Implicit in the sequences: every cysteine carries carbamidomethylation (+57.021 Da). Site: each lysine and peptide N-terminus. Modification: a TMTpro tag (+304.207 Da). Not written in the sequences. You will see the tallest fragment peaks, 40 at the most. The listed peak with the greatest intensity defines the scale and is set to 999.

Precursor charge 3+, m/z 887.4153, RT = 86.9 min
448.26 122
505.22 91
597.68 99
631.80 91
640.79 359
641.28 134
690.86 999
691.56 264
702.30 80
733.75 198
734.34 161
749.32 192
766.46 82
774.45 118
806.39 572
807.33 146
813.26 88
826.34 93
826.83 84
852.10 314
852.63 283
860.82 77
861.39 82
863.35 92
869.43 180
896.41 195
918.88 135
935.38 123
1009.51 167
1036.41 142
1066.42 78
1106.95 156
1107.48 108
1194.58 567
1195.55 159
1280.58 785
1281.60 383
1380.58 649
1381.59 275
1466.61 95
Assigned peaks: y4 at 448.26, b6^2 at 505.22, y12-18^2 at 631.80, y12^2 at 640.79, b9^2 at 690.86, y13^2 at 733.75, y7 at 749.32, y8 at 806.39, y8 13C at 807.33, b11^2 at 813.26, y15^2 at 826.34, b12^2 at 863.35, b5 at 896.41, b13-18^2 at 918.88, y9 at 935.38, b6 at 1009.51, y10 at 1036.41, b7 at 1066.42, b17^2 at 1106.95, b8 at 1194.58, b8 13C at 1195.55, y12 at 1280.58, y12 13C at 1281.60, b9 at 1380.58, b9 13C at 1381.59, y13 at 1466.61
Likeliest peptide: TNSCELGQWPFTEGPGFGDTR
Confidence in the match: confident, 99%
Calculated mass: 2659.2298 Da; Mass error: -2.1 ppm; From protein: Asp-tRNAAsn/Glu-tRNAGln amidotransferase A subunit-related amidase (KY5_7472c, A0A291QKZ0); Location: 124-144

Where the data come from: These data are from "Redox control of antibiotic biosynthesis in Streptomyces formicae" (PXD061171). Species sampled: Streptomyces formicae. Sample conditions: material: whole-cell biomass; medium: SFM agar; time: 5 days growth. The digesting enzyme was trypsin. Fragment spectra were generated by CID and measured on Orbitrap Eclipse. The fragment scans are low resolution (about ±0.5 m/z).